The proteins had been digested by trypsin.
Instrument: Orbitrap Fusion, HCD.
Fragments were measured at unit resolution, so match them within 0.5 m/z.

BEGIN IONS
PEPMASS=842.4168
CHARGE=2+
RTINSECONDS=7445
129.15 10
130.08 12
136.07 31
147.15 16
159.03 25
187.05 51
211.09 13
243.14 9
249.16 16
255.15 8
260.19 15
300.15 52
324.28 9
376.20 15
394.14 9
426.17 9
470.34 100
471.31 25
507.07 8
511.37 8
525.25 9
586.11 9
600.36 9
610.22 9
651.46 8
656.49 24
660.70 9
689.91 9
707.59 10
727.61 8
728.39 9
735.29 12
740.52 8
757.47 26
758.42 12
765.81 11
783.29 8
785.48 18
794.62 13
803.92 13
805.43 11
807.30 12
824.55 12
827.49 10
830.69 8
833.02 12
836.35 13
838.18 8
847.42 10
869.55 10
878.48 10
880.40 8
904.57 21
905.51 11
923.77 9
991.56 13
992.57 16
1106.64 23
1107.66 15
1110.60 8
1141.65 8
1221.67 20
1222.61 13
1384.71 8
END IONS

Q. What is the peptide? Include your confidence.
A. DALYDDSFTWPLIK
Confidence: 0.99

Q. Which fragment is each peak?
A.
* 129.15 = y1-H2O
* 130.08 = y1-NH3
* 136.07 = imm Y
* 147.15 = y1
* 187.05 = b2
* 243.14 = y2-NH3
* 260.19 = y2
* 300.15 = b3
* 470.34 = y4
* 471.31 = y4 M+1
* 656.49 = y5
* 757.47 = y6
* 758.42 = y6 M+1
* 904.57 = y7
* 905.51 = y7 M+1
* 991.56 = y8
* 1106.64 = y9
* 1107.66 = y9 M+1
* 1221.67 = y10
* 1222.61 = y10 M+1
* 1384.71 = y11